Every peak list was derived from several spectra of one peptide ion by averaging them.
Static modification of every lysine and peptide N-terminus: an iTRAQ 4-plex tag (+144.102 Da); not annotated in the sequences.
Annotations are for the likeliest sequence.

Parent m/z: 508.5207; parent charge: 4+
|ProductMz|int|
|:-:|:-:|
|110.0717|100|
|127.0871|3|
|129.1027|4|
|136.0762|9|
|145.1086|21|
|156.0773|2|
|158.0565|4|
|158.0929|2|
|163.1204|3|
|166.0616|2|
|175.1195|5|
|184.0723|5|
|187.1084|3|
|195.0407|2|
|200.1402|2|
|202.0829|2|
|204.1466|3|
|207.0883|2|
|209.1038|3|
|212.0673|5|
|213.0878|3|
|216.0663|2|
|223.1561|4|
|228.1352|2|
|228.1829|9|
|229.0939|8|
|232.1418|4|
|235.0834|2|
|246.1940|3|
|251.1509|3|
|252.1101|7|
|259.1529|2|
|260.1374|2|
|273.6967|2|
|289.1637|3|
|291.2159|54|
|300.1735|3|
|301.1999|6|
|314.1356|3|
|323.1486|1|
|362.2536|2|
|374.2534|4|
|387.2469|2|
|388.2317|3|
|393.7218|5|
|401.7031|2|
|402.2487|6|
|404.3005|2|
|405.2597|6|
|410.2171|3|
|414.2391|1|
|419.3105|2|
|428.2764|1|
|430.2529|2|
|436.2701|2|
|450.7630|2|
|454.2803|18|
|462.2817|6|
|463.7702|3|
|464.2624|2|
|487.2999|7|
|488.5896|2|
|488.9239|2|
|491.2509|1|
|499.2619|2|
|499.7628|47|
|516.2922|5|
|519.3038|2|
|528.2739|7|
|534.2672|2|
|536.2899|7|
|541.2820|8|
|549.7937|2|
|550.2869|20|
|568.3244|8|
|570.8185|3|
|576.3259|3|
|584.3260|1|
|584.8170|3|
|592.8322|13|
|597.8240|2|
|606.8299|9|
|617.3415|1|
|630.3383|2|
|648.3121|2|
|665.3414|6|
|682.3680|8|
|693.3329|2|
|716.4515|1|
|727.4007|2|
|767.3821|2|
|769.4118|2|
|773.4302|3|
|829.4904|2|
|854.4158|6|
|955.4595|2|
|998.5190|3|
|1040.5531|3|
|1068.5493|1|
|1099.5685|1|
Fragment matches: {"immonium H": 110.0717, "immonium Y": 136.0762, "tag ion": 145.1086, "LN-CO internal": 200.1402, "a1": 204.1466, "PD internal": 213.0878, "LH-CO internal": 223.1561, "LN internal": 228.1352, "NN internal": 229.0939, "b1": 232.1418, "LH internal": 251.1509, "HN internal": 252.1101, "b2": 289.1637, "y1": 291.2159, "PDT internal": 314.1356, "a3": 374.2534, "b6²⁺": 393.7218, "y5-NH3²⁺": 401.7031, "b3": 402.2487, "y5²⁺": 410.2171, "y2-H2O": 436.2701, "y2": 454.2803, "b12³⁺": 488.5896, "b12³⁺ iso1": 488.9239, "b8-NH3²⁺": 491.2509, "b4-NH3": 499.2619, "b8²⁺": 499.7628, "b4": 516.2922, "b9-H2O²⁺": 541.2820, "b9²⁺": 550.2869, "y3": 568.3244, "b10-H2O²⁺": 597.8240, "b10²⁺": 606.8299, "b5": 630.3383, "y4-NH3": 665.3414, "y4": 682.3680, "b6-NH3": 769.4118, "b8": 998.5190, "b9": 1099.5685}
Leading candidate: SGLNNRPDTLHNNYK [99%]
Molecular formula: C81[13C]6H139N27[15N]2O27
Monoisotopic mass: 2030.0537 Da
Bond coverage: 13 of 14

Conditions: The sample was taken from Plasmodium falciparum. Fragmentation technique: HCD.